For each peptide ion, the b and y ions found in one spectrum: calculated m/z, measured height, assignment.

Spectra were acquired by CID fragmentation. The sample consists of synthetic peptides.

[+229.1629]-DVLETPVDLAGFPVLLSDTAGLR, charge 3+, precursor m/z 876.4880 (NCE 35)
[
288.2030: 4 y2
345.1971: 10 b1
416.2616: 4 y4
444.2656: 1 b2
473.2718: 2 y9++
517.3093: 9 y5
557.3496: 4 b3
571.3324: 18 y11++
632.3362: 39 y6
644.8666: 12 y12++
673.3774: 8 y13++
686.3922: 17 b4
708.8959: 3 y14++
719.3682: 49 y7
765.4379: 5 y15++
787.4399: 47 b5
822.9514: 18 y16++
832.4523: 25 y8
921.0120: 3 y18++
945.5364: 20 y9
983.5611: 12 b7
1036.0571: 2 y20++
1044.6047: 9 y10
1098.5880: 15 b8
1141.6576: 100 y11
1211.6721: 6 b9
1282.7092: 12 b10
1288.7260: 11 y12
1339.7307: 11 b11
1345.7474: 24 y13
1416.7845: 2 y14
1486.7991: 50 b12
1796.0043: 1 b15
]

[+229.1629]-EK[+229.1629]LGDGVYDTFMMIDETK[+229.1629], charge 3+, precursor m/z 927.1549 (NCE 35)
[
358.7390: 2 b2++
359.2128: 9 b1
376.2757: 28 y1
415.2810: 7 b3++
443.7917: 7 b4++
477.3234: 20 y2
501.3052: 72 b5++
579.3502: 30 b7++
606.3660: 43 y3
622.3168: 2 y8++
660.8818: 20 b8++
672.8407: 4 y9++
716.4707: 15 b2
718.3953: 87 b9++
721.3929: 63 y4
730.3541: 9 y10++
768.9191: 48 b10++
811.8858: 9 y11++
829.5547: 17 b3
834.4770: 91 y5
842.4534: 100 b11++
861.4200: 13 y12++
886.5762: 28 b4
889.9307: 17 y13++
907.9736: 63 b12++
947.4442: 2 y14++
965.5175: 37 y6
973.4938: 61 b13++
975.9550: 7 y15++
1001.6031: 15 b5
1030.0359: 54 b14++
1032.4969: 7 y16++
1058.6246: 4 b6
1087.5493: 35 b15++
1096.5580: 28 y7
1152.0707: 15 b16++
1157.6930: 11 b7
1202.5945: 11 b17++
1211.1260: 11 y17++
1344.6741: 13 y9
1435.7833: 7 b9
1459.7010: 4 y10
1536.8311: 4 b10
1622.7644: 4 y11
1683.8994: 4 b11
1778.8542: 9 y13
]

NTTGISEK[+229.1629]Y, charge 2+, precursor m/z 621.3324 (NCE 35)
[
182.0812: 1 y1
216.0979: 10 b2
317.1456: 2 b3
374.1670: 7 b4
378.2105: 1 y4++
434.7525: 5 y5++
463.2632: 1 y6++
487.2511: 33 b5
513.7871: 50 y7++
530.7955: 100 b8++
539.3391: 35 y2
564.3109: 8 y8++
574.2831: 13 b6
668.3817: 20 y3
703.3257: 5 b7
755.4137: 93 y4
868.4977: 11 y5
925.5192: 31 y6
1026.5669: 14 y7
1060.5836: 2 b8
]

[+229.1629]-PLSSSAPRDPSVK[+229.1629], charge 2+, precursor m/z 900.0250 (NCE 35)
[
376.2757: 11 y1
440.3070: 5 b2
475.3441: 4 y2
527.3391: 3 b3
562.3762: 3 y3
570.8141: 5 b9++
614.3711: 3 b4
659.4290: 100 y4
662.8566: 2 b11++
680.3751: 1 y11++
701.4031: 6 b5
712.3907: 4 b12++
772.4402: 11 b6
774.4559: 3 y5
869.4930: 8 b7
1025.5941: 4 b8
1027.6097: 13 y7
1098.6469: 5 y8
1140.6211: 91 b9
1185.6790: 4 y9
1272.7109: 5 y10
1359.7429: 6 y11
1423.7743: 6 b12
]

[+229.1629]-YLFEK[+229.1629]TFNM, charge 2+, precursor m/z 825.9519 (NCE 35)
[
393.2336: 17 b1
506.3176: 15 b2
570.3469: 10 b5++
620.8707: 13 b6++
653.3860: 9 b3
694.4049: 34 b7++
751.4264: 100 b8++
782.4286: 18 b4
869.4752: 15 y5
998.5178: 12 y6
1139.6865: 2 b5
1145.5863: 20 y7
1240.7341: 2 b6
1258.6703: 16 y8
]

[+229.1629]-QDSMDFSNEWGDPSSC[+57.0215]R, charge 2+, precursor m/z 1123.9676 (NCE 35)
[
358.2288: 2 b1
473.2557: 13 b2
560.2878: 2 b3
606.2664: 100 y5
691.3282: 2 b4
721.2933: 1 y6
778.3148: 3 y7
806.3552: 31 b5
953.4236: 5 b6
964.3942: 8 y8
1040.4557: 4 b7
1093.4368: 4 y9
1154.4985: 3 b8
1207.4796: 2 y10
1283.5411: 10 b9
1294.5117: 3 y11
1441.5801: 20 y12
1469.6205: 5 b10
1526.6420: 2 b11
1556.6071: 2 y13
1641.6688: 78 b12
1774.6796: 6 y15
1889.7065: 2 y16
]

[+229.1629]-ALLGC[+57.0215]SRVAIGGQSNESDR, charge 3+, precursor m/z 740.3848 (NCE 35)
[
301.2073: 8 b1
377.1779: 10 y3
414.2914: 9 b2
494.2840: 14 b7++
506.2205: 2 y4
527.3754: 8 b3
543.8182: 3 b8++
567.2627: 2 y11++
579.3367: 11 b9++
584.3969: 5 b4
616.7969: 2 y12++
620.2634: 4 y5
635.8788: 17 b10++
664.3895: 4 b11++
692.9003: 9 b12++
694.8475: 6 y13++
707.2955: 9 y6
744.4276: 4 b5
756.9296: 7 b13++
800.4456: 6 b14++
818.3788: 4 y15++
831.4596: 6 b6
835.3541: 3 y7
846.8895: 14 y16++
857.4670: 12 b15++
892.3755: 5 y8
903.4316: 18 y17++
921.9883: 17 b16++
949.3970: 18 y9
959.9736: 20 y18++
965.5043: 7 b17++
987.5607: 4 b7
1023.0178: 100 b18++
1062.4811: 5 y10
1133.5182: 6 y11
1157.6663: 1 b9
1232.5865: 7 y12
1270.7502: 1 b10
]

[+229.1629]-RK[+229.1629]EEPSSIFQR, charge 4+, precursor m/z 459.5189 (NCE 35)
[
248.5146: 2 b2+++
325.6847: 100 y5++
436.7896: 6 b3++
549.8372: 2 b5++
554.3190: 19 b10+++
563.3300: 21 y4
593.3532: 8 b6++
636.8693: 36 b7++
650.3621: 19 y5
693.4113: 21 b8++
737.3940: 6 y6
834.4468: 43 y7
963.4894: 4 y8
]

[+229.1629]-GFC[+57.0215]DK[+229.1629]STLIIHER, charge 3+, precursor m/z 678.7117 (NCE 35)
[
287.1917: 3 b1
304.1616: 6 y2
434.2601: 4 b2
441.2205: 5 y3
484.7798: 1 y8++
533.7914: 7 b5++
554.3045: 7 y4
577.3074: 13 b6++
594.2907: 5 b3
627.8313: 11 b7++
663.4088: 100 y9++
667.3886: 23 y5
684.3733: 13 b8++
709.3177: 48 b4
720.9222: 4 y10++
740.9153: 38 b9++
780.4727: 9 y6
797.4574: 22 b10++
800.9376: 9 y11++
865.9868: 15 b11++
874.4717: 7 y12++
881.5203: 6 y7
930.5081: 48 b12++
968.5524: 5 y8
1480.8234: 2 b9
1593.9075: 2 b10
]

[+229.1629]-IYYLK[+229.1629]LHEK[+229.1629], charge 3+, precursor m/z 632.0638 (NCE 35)
[
321.6923: 1 y3++
343.2543: 25 b1
376.2757: 43 y1
378.2343: 1 y4++
505.3183: 35 y2
506.3176: 22 b2
556.8632: 19 y5++
570.3651: 60 b5++
613.4053: 94 y6++
626.9071: 3 b6++
642.3773: 28 y3
669.3809: 15 b3
695.4366: 51 b7++
755.4613: 21 y4
759.9579: 39 b8++
776.4686: 100 y8++
782.4650: 12 b4
1139.7229: 1 b5
1252.8070: 3 b6
1389.8658: 1 b7
]

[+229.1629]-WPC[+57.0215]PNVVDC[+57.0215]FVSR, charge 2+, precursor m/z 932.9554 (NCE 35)
[
416.2495: 47 b1
508.2878: 2 y4
596.7926: 2 y10++
668.3185: 66 y5
673.3329: 10 b3
676.8079: 1 y11++
725.3343: 6 y12++
770.3857: 3 b4
783.3454: 9 y6
882.4138: 10 y7
884.4286: 7 b5
981.4822: 3 y8
983.4970: 8 b6
1082.5654: 7 b7
1095.5251: 2 y9
1192.5779: 26 y10
1197.5924: 41 b8
1352.6085: 4 y11
1357.6230: 2 b9
1449.6614: 100 y12
1504.6914: 1 b10
1603.7599: 2 b11
1690.7919: 3 b12
]